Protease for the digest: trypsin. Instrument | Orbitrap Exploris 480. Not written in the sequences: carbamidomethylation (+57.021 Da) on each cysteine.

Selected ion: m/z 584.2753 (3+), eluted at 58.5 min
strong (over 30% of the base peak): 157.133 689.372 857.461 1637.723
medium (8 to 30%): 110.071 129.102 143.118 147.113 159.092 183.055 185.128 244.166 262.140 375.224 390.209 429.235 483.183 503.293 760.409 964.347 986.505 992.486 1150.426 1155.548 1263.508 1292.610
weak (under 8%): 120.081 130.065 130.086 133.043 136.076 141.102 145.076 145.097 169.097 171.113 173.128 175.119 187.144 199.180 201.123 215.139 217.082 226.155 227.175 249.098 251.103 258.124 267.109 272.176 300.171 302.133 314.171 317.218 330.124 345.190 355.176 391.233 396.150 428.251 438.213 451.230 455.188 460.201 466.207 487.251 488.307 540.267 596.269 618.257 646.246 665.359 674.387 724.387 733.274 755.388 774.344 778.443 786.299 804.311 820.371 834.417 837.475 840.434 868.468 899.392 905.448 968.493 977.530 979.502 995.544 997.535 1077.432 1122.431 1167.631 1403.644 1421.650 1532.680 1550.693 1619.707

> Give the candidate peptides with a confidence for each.
LSEEHYSACWLLDK (very high, 99%)

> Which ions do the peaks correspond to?
ion	m/z
imm H	110.071
y1-H2O	129.102
y1-NH3	130.086
imm C(cam)	133.043
imm Y	136.076
y1	147.113
imm W	159.092
a2	173.128
b2	201.123
y2	262.140
y3	375.224
internal-EEH	396.150
internal-CWL	460.201
internal-SEEH	483.183
y4	488.307
b5	596.269
y5	674.387
y6	834.417
b8-H2O	899.392
y7	905.448
y8	992.486
b9	1077.432
y9	1155.548
b10	1263.508
y10	1292.610
y11-H2O	1403.644
y11	1421.650
y12-H2O	1532.680
y12	1550.693
y13-H2O	1619.707
y13	1637.723

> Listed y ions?
y1, y2, y3, y4, y5, y6, y7, y8, y9, y10, y11, y12 and y13.

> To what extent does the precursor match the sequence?
Referenced to the computed m/z of 584.2750, the error is +0.5 ppm.

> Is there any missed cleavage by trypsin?
Zero.